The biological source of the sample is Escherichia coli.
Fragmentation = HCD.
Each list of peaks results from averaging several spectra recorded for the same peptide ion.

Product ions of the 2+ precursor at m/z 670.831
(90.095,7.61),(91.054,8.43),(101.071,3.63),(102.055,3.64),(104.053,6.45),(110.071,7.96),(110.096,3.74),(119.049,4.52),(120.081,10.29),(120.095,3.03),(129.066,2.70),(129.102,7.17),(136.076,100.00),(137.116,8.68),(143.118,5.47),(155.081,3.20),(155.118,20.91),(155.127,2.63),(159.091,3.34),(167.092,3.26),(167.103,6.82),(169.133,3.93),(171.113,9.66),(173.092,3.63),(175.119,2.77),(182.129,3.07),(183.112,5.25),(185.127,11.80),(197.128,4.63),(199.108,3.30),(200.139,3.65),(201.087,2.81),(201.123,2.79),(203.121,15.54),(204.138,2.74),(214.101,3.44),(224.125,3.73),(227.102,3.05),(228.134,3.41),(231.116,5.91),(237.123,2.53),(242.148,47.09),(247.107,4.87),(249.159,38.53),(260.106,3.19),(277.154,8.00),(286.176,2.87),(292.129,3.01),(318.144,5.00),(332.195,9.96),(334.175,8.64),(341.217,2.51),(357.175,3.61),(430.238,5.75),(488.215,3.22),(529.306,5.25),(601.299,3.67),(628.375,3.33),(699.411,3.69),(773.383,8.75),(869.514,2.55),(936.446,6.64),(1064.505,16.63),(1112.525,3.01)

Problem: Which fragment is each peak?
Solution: y1 185.127 | y2 242.148 | y3 357.175 | y4 488.215 | y5 601.299 | y7 773.383 | y8 936.446 | y10 1064.505 | b2 277.154 | b3 334.175 | a2 249.159 | int GA-28 101.071 | int GA 129.066 | int IG-28 143.118 | int TA-18 155.081 | int IG 171.113 | int TA 173.092 | int TAL 286.176 | int GAY 292.129 | imm M 104.053 | imm Y 136.076

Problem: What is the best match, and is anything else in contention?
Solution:
#1 YIGAYTALMDGR(+10) (confidence 99%)

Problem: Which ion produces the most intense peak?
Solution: At m/z 136.076 the ion is imm Y, which denotes the immonium ion of tyrosine.

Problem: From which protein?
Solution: Acetate kinase (ackA, P0A6A3), residues 313 to 324.